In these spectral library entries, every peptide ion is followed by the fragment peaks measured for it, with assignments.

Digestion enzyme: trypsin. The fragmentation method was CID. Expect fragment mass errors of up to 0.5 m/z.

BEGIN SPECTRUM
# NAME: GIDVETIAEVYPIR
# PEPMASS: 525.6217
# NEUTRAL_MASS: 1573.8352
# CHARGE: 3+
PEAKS
274.56:144 "y4^2+"
385.07:454 "y3 or b4"
386.08:108
388.31:62
400.07:59 "b8^2+"
423.99:192 "y7^2+"
424.76:59
428.82:65
464.80:81 "b9^2+"
477.33:101
479.02:71
480.52:49
481.51:76
488.33:55
495.98:106
499.98:51
505.27:52
506.26:79
507.24:173
508.12:67
509.25:88
510.22:66
510.91:58
511.80:134
514.21:999 "b5 or b10^2+"
515.15:244
516.17:174
517.01:68
518.89:133
548.14:594 "y4"
549.11:153 "y4 isotope"
558.12:56
586.96:62
595.69:218 "y10^2+ or b11^2+"
596.31:184
603.10:51
611.40:68
612.41:64
615.22:84 "b6"
621.60:66
632.68:103
642.30:55
645.62:109 "y11^2+"
647.32:171 "y5"
648.10:86
656.09:52
657.20:50
677.26:58
679.62:97
693.70:54
694.98:162
702.53:140
703.36:166 "y12^2+"
710.45:64
714.89:50
716.01:91
724.04:57
728.22:102 "b7"
729.36:92
847.37:59 "y7"
857.28:64
928.37:157 "b9"
929.38:84 "b9 isotope"
1027.34:124 "b10"
END SPECTRUM
Estimated confidence: 0.99